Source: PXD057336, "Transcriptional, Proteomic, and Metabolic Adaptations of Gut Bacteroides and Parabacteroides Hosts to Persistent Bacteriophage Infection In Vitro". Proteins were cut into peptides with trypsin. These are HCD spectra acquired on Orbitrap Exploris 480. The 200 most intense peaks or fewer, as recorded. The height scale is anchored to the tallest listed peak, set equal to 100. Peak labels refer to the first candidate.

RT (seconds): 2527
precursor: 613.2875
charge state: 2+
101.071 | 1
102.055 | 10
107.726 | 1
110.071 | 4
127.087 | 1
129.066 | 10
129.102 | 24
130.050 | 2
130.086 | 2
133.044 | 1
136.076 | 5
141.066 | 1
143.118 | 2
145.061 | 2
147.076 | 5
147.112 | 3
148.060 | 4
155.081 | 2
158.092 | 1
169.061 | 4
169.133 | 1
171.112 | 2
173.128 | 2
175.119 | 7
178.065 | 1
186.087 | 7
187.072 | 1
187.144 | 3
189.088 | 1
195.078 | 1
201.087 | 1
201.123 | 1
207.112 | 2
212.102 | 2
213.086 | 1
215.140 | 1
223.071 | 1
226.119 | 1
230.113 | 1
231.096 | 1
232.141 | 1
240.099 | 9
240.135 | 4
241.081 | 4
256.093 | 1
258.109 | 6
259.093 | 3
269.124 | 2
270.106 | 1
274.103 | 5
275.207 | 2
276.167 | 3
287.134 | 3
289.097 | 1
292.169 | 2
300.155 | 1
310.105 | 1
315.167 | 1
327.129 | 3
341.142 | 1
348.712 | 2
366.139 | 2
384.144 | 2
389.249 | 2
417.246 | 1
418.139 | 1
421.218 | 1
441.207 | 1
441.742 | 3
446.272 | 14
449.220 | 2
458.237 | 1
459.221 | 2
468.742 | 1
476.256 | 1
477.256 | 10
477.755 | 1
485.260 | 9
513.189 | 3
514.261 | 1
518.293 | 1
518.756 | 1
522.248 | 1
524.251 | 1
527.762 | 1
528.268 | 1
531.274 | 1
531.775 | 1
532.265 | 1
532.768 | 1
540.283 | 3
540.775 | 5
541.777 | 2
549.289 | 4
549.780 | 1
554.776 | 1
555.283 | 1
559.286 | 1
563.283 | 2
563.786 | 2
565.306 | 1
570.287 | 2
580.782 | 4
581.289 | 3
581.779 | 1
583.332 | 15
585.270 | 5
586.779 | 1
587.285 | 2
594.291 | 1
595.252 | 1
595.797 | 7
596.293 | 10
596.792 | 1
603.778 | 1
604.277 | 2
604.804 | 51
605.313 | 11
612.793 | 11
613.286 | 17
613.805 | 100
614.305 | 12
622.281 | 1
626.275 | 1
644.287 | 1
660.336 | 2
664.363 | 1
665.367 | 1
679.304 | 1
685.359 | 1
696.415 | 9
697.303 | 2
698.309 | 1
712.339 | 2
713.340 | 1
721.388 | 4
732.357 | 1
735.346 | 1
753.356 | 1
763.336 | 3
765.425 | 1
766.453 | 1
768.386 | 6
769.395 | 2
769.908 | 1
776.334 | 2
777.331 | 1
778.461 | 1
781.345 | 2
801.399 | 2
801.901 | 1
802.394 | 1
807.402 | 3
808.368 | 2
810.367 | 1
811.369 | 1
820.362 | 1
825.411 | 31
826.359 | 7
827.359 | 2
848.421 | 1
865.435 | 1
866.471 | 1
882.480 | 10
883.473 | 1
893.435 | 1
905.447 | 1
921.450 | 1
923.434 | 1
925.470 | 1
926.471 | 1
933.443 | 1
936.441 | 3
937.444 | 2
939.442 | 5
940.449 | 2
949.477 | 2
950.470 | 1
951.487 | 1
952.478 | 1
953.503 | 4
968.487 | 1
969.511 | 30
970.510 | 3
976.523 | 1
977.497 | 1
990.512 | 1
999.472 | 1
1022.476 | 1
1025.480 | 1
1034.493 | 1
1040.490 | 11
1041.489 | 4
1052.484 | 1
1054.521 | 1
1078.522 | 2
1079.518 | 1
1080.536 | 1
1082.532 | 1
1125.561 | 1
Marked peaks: [(101.071, "Imm-Q"), (102.055, "Imm-E"), (130.050, "y1-H2O"), (136.076, "Imm-Y"), (148.060, "y1"), (158.092, "a2"), (169.061, "b2-NH3"), (186.087, "b2"), (259.093, "y2-H2O"), (269.124, "b3-H2O"), (270.106, "b3-NH3"), (287.134, "b3"), (604.277, "p-H2O^2"), (613.286, "p^2"), (679.304, "y5-H2O"), (685.359, "b6"), (826.359, "y6"), (827.359, "y6 isotope"), (848.421, "b7"), (939.442, "y7"), (940.449, "y7 isotope"), (949.477, "b8"), (1022.476, "y8-H2O"), (1040.490, "y8"), (1041.489, "y8 isotope"), (1078.522, "b9"), (1079.518, "b9 isotope")]
Call: GQTIERYTEE 90%
Mods: none
Molecular formula: C51H80N14O21
Monoisotopic mass: 1224.5622 Da
Mass error: -1.5 ppm
Explained intensity: 14%
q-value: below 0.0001
Protein match: Adenylosuccinate synthetase (purA, A0A412Y5X7)
Position in protein: 414-423
Organism: Bacteroides intestinalis
Measured neutral mass: 1224.560 Da
Order not fixed by the main ion series: G1-Q2, E5-R6
Probable co-eluting peptide: C(cam)QEFTTPEGR (2+, m/z 612.77): y1 175.119, y2 232.141, b2 289.097, b3 418.139, y4 458.237, y5 559.286, y6 660.336, y7 807.402, y8 936.441